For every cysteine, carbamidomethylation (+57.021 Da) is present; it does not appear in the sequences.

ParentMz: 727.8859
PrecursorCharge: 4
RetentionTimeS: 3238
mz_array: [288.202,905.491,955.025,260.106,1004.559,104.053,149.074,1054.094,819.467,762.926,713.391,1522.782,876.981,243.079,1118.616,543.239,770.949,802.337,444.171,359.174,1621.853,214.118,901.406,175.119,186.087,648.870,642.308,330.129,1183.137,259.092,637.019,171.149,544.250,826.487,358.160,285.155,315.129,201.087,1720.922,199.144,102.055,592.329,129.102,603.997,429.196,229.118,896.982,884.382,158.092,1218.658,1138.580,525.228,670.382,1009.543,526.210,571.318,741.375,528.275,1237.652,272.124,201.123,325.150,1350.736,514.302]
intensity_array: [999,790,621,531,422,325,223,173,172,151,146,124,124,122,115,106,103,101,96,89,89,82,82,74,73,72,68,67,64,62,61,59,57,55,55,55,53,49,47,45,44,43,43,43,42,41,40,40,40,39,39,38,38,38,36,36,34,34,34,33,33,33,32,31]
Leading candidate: MQVNAEEVVVGDLVEIKGGDRVPADLR [99%]
Modified residues: none; Precursor error: +0.7 ppm; Intensity explained: 85%; Bond coverage: 20 of 26; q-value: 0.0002; Taxon: Homo sapiens; Precursor neutral mass: 2907.514 Da; Residues the ladder does not order: M1-Q2, K17-D20, P23-D25
Ions assigned:
mz,ion
288.202,y2
905.491,y17^2+
955.025,y18^2+
260.106,b2
1004.559,y19^2+
104.053,M immonium
1054.094,y20^2+
819.467,y15^2+
762.926,y14^2+
713.391,y13^2+
876.981,y16^2+
243.079,b2-NH3
1118.616,y21^2+
802.337,b7
444.171,int. NAEE
359.174,b3
214.118,int. VN
901.406,b8
175.119,y1
186.087,int. NA
648.870,y12^2+
330.129,int. AEE
1183.137,y22^2+
259.092,int. EE
637.019,y18^3+
171.149,int. VV-CO
544.250,b5
826.487,y7
358.160,int. EEV
285.155,int. VNA
315.129,int. NAE
201.087,int. AE
199.144,int. VV
102.055,E immonium
592.329,y11^2+
603.997,y17^3+
429.196,int. AEEV
229.118,int. EV
896.982,y17-NH3^2+
884.382,b8-NH3
158.092,y1-NH3
1218.658,y23^2+
670.382,y6
571.318,y5
272.124,int. VGD
201.123,int. EV-CO

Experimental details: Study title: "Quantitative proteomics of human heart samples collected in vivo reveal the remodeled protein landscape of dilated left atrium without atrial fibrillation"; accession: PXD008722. Organism(s): Homo sapiens. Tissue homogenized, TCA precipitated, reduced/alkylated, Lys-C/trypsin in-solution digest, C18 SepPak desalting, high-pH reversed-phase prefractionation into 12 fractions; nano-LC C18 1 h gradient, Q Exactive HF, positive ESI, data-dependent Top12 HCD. Digested with trypsin. The data were collected using HCD fragmentation.